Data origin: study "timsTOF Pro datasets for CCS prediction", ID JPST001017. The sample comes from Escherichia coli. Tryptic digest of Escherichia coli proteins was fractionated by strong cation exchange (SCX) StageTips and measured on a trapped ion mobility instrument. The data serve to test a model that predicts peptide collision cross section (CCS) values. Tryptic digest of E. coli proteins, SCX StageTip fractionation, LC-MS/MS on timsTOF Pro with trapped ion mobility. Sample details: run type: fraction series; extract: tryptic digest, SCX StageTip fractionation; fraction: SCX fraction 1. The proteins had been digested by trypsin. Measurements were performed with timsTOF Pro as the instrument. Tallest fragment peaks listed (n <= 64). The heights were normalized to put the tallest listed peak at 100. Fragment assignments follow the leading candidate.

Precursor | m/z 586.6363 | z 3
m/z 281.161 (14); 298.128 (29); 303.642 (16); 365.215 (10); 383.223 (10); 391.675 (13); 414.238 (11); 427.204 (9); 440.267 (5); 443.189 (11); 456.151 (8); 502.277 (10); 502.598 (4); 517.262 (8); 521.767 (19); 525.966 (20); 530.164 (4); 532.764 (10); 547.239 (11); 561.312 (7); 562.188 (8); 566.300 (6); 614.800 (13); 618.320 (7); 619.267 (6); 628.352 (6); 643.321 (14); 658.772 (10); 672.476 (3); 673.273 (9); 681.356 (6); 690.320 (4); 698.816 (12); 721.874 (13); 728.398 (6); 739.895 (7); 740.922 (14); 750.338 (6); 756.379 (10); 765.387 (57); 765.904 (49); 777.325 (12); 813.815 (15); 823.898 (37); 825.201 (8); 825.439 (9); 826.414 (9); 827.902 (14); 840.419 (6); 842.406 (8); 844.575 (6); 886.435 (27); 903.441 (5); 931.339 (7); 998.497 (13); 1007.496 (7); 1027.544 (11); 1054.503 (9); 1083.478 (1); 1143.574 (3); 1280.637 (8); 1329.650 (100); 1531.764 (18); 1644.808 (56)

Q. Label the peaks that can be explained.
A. 521.767 = y9 2+, 561.312 = b10-H2O 2+, 614.800 = y10 2+, 619.267 = y5, 673.273 = y6-NH3, 690.320 = y6, 721.874 = y12 2+, 756.379 = y13-H2O 2+, 765.387 = y13 2+, 886.435 = y8, 1329.650 = y11, 1644.808 = y14

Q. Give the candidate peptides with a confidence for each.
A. LDSITWRPVADNNTR, 99%

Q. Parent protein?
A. Glutathione-binding protein GsiB (gsiB, Q8X6V9), residues 215 to 229.

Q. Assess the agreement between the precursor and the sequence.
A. From the calculated m/z, 586.6358, an error of +0.8 ppm follows.

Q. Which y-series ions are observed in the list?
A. y5, y6, y8, y9, y10, y11, y12, y13 and y14.

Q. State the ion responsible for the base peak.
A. The ion at m/z 1329.650 is y11, corresponding to the last 11 residues (TWRPVADNNTR), charge 1+.